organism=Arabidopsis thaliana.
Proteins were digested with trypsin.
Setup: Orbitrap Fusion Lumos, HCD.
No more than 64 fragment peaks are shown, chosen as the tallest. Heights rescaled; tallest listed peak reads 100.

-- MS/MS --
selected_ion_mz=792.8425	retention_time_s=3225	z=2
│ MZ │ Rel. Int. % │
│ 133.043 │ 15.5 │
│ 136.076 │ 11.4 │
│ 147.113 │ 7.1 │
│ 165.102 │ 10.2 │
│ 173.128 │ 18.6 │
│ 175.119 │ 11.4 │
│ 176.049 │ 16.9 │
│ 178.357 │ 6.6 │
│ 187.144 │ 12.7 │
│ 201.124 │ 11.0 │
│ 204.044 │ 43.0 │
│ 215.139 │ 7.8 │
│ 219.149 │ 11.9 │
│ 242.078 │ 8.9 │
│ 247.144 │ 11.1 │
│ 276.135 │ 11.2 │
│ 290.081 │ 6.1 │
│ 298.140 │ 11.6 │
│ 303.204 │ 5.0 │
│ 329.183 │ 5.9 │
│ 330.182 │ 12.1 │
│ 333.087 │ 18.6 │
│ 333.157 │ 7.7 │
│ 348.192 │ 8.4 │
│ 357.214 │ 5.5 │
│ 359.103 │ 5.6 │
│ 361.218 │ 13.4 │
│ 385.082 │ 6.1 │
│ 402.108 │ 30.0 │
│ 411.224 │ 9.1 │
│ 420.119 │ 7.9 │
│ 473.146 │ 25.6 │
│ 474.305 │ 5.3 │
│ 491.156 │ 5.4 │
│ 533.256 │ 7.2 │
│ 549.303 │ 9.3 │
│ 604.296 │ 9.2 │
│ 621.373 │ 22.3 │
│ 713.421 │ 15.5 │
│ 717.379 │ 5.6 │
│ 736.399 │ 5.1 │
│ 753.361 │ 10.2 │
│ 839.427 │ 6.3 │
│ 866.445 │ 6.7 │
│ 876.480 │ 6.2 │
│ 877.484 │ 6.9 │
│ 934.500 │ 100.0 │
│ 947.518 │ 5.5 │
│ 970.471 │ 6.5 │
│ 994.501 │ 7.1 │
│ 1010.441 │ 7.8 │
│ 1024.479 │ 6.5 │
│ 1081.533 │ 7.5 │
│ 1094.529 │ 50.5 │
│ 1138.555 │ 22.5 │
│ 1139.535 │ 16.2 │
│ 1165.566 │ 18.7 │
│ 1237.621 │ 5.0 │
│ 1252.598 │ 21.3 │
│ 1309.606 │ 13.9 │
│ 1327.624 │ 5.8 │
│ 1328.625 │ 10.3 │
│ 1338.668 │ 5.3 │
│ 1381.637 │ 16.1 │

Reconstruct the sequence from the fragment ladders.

The precursor appears at m/z 792.8425 with charge 2+; its neutral mass is 1583.670 Da.

Starting from water plus a proton (19.018), the y series reads from the C-terminus:
y1 175.119: +156.101 = R
y? 361.218: +186.099 = maybe W, or S + V; order not shown
y? 474.305: +113.087 = L/I
y? 621.373: +147.068 = F
y? 736.399: +115.026 = D
y? 934.500: +198.101 = maybe P + T; order not shown
y? 1094.529: +160.029 = C(+57.02)
y? 1165.566: +71.037 = A
y? 1252.598: +87.032 = S
y? 1381.637: +129.039 = E
Step from the last y ion to MH+: 203.04 = C(+57.02) with the terminal +43.01

b series (read from the N-terminus; start 1.007, a proton):
b1 204.044: +203.037 = C(+57.02) with the terminal +43.01
b2 333.087: +129.043 = E
b3 420.119: +87.032 = S
b4 491.156: +71.037 = A

The steps fix [Carbamyl]-C[Carbamidomethyl]ESAC[Carbamidomethyl][gap 198.101]DFL[gap 186.099]R, where a mass stands for residues that they leave open. I and L are not distinguished.

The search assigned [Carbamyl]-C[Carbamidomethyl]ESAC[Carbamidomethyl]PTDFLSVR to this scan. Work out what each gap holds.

198.101 Da is PT, whose residues add up to 198.100.
186.099 Da is SV, whose residues add up to 186.100.
Peptide mass: 1583.671 Da (calculated).

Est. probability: 90%
Assignments: [(133.043, "Imm-C(cam)"), (173.128, "int(LS-CO)"), (175.119, "y1"), (176.049, "a1"), (201.124, "int(LS)"), (204.044, "b1"), (330.182, "int(FLS-H2O)"), (333.087, "b2"), (348.192, "int(FLS)"), (361.218, "y3"), (402.108, "b3-H2O"), (420.119, "b3"), (473.146, "b4-H2O"), (474.305, "y4"), (491.156, "b4"), (621.373, "y5"), (736.399, "y6"), (934.500, "y8"), (1094.529, "y9"), (1165.566, "y10"), (1252.598, "y11"), (1381.637, "y12")]